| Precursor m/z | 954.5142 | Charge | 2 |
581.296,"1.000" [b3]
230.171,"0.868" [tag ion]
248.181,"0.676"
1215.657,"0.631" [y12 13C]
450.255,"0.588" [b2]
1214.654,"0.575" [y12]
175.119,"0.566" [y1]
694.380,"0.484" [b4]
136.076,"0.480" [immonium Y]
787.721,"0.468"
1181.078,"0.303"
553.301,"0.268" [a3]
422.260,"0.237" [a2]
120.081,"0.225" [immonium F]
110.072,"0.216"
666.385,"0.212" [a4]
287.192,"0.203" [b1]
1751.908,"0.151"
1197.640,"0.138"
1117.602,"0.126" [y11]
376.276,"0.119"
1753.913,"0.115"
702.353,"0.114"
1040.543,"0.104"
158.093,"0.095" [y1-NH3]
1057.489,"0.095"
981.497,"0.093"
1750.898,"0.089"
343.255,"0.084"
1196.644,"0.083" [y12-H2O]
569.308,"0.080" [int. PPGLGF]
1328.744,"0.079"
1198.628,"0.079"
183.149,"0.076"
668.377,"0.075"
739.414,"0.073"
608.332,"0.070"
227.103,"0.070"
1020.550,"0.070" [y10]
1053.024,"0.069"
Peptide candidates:
1) (tmt)-GYMIPPGLGFVAVSDR [0.90]
PTMs: a TMT 6/10/11-plex tag on the N-terminus | Chemical formula: C85[13C]4H139N20[15N]O23S | Calculated mass: 1907.0178 Da | Explained intensity: 67% | Cleavages seen: 7 of 15 | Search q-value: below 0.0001 | Protein match: Serine--glyoxylate transaminase (Synpcc7942_0191, Q31RU6) | Residues: 194-209 | Species: Synechococcus elongatus | Neutral mass: 1907.014 Da | Order not shown by the fragments: G7-D15

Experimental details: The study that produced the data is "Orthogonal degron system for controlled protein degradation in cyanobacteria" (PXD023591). The sample is from Synechococcus elongatus PCC 7942 = FACHB-805. Sample details: strain: PCC 7942; method: TMT labelling, nanoLC-MS/MS Q Exactive HF-X, HCD DDA; mixed conditions: uninduced, 2 h induced, 4 h induced degron system (3 replicates each). enzyme=trypsin.